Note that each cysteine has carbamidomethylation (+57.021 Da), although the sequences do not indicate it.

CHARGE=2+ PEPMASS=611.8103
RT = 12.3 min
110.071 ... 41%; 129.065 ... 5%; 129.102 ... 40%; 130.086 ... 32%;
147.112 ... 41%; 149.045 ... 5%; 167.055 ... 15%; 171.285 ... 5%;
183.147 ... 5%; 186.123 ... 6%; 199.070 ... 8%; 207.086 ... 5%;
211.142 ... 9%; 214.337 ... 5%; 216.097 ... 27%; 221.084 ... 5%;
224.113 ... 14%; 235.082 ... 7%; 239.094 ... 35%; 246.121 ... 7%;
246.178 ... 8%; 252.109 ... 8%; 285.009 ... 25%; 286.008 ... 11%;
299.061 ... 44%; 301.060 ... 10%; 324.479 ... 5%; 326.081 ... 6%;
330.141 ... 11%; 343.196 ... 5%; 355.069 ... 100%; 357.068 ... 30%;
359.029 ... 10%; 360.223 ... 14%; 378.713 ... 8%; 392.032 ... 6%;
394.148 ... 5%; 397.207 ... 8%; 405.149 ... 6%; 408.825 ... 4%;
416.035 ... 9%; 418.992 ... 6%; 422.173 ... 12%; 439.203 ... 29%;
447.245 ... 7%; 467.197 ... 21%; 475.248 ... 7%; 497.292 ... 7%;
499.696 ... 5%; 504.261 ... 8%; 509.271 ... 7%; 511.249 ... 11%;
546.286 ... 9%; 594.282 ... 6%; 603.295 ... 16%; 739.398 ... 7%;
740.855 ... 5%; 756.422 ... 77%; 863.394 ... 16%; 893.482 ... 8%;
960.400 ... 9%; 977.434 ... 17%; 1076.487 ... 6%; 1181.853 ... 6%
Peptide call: TNNHPLADNVK
P(correct): 99%
Calculated mass: 1221.6102 Da
Intensity explained: 54%
Cleavages seen: 8 of 10
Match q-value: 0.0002
Peak annotations: 756.422 (y7), 110.071 (immonium H), 147.112 (y1), 129.102 (y1-H2O), 130.086 (y1-NH3), 439.203 (a4), 216.097 (b2), 467.197 (b4), 977.434 (b9), 863.394 (b8), 603.295 (p-NH3++), 360.223 (y3), 224.113 (int NH-CO), 511.249 (int PLADN), 330.141 (b3), 546.286 (y5), 211.142 (int PL), 246.178 (y2), 199.070 (b2-NH3), 504.261 (y9++), 252.109 (int NH), 893.482 (y8), 378.713 (y7++), 397.207 (int PLAD), 447.245 (y8++), 475.248 (y4), 739.398 (y7-NH3), 343.196 (y3-NH3), 183.147 (int PL-CO)

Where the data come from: Species sampled: Salmo salar. The digestion used trypsin. The mass spectrometer used was Q Exactive, with HCD as the fragmentation method.